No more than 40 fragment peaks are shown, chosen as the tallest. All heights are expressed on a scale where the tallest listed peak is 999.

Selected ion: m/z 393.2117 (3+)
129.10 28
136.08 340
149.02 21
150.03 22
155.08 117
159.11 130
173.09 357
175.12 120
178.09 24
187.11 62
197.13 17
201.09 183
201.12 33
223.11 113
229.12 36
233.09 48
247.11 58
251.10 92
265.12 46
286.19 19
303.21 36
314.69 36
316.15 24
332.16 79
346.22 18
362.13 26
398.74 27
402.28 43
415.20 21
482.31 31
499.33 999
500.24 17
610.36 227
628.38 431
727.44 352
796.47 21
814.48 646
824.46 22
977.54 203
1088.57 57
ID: AEYSVEPVKR [very high]
Formula: C52H84N14O17; Calculated monoisotopic mass: 1176.6139 Da; Matched intensity: 90%; Residues the ladder does not order: A1-E2
Peak labels:
129.10 28 ?
136.08 340 immonium Y
149.02 21 ?
150.03 22 ?
155.08 117 ?
159.11 130 int. SV-CO
173.09 357 a2
175.12 120 y1
178.09 24 ?
187.11 62 int. SV
197.13 17 int. PV
201.09 183 b2
201.12 33 int. VE-CO
223.11 113 int. YS-CO
229.12 36 int. VE
233.09 48 int. YS-H2O
247.11 58 ?
251.10 92 int. YS
265.12 46 ?
286.19 19 y2-NH3
303.21 36 y2
314.69 36 y5²⁺
316.15 24 int. SVE
332.16 79 ?
346.22 18 ?
362.13 26 ?
398.74 27 y7-H2O²⁺
402.28 43 y3
415.20 21 ?
482.31 31 y4-NH3
499.33 999 y4
500.24 17 ?
610.36 227 y5-H2O
628.38 431 y5
727.44 352 y6
796.47 21 y7-H2O
814.48 646 y7
824.46 22 ?
977.54 203 y8
1088.57 57 y9-H2O

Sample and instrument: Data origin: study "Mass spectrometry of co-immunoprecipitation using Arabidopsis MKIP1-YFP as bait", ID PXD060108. The sample was prepared from Arabidopsis thaliana. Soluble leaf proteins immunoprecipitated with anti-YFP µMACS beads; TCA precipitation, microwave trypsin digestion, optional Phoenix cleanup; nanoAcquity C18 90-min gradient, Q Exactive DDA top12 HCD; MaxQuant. Recorded for this sample: strain: Col-0; extract: anti-YFP co-immunoprecipitate. Digestion of the proteins employed trypsin. Instrument for these spectra: Q Exactive. The software merged each recognised isotope cluster into one peak at charge 1.